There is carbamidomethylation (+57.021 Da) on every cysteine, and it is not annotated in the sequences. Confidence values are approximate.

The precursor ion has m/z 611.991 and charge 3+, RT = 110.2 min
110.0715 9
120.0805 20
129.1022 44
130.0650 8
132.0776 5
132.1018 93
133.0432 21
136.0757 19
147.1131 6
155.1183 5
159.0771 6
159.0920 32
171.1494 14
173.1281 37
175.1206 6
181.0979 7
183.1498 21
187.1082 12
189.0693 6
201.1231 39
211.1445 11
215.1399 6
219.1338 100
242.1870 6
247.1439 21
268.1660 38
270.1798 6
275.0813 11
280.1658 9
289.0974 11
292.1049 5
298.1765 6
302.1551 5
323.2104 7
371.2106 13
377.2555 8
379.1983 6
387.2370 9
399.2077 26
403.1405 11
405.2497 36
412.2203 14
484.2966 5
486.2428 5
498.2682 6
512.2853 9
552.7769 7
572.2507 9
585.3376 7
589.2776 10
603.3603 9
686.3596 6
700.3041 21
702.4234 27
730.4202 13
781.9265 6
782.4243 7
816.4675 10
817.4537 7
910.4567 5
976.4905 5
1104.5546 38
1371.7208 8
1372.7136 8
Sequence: KIYPTVNCQPLGMISL (almost certain)
Mods: only the fixed ones
Chemical formula: C82H136N20O23S2
Matched intensity: 65%
Cleavages seen: 10 of 15
From protein: Kininogen-1 (KNG1, P01042)
Position in protein: 363-378
Stretches of unproven order: K1-I2, P4-T5, P10-G12, M13-I14
Fragment annotation:
| m/z | ion |
|---|---|
| 132.1018 | y1 |
| 133.0432 | immonium C(cam) |
| 136.0757 | immonium Y |
| 183.1498 | internal-PL-CO |
| 189.0693 | internal-GM |
| 201.1231 | y2-H2O |
| 211.1445 | internal-PL |
| 219.1338 | y2 |
| 242.1870 | b2 |
| 268.1660 | internal-PLG |
| 275.0813 | internal-NC |
| 280.1658 | internal-PTV-H2O |
| 289.0974 | internal-CQ |
| 298.1765 | internal-PTV |
| 302.1551 | internal-LGM |
| 377.2555 | a3 |
| 387.2370 | b3-H2O |
| 399.2077 | internal-PLGM |
| 403.1405 | internal-NCQ |
| 405.2497 | b3 |
| 412.2203 | internal-PTVN |
| 484.2966 | b4-H2O |
| 552.7769 | b9^2 |
| 572.2507 | internal-PTVNC |
| 585.3376 | b5-H2O |
| 603.3603 | b5 |
| 686.3596 | b12^2 |
| 702.4234 | b6 |
| 730.4202 | y7 |
| 816.4675 | b7 |
| 976.4905 | b8 |
| 1104.5546 | b9 |
| 1371.7208 | b12 |
| 1372.7136 | b12 isotope |

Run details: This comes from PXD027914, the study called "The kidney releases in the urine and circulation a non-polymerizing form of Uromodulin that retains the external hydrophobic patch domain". The biological source of the sample is Homo sapiens. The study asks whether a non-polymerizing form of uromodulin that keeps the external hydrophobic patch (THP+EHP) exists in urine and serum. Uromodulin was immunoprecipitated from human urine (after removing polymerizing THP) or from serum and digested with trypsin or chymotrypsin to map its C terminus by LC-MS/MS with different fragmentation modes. Sample details: material: urine; method: Orbitrap Exploris 480, FAIMS 3 compensation voltages, 180 min gradient. Protein cleavage by trypsin. Fragmentation = HCD.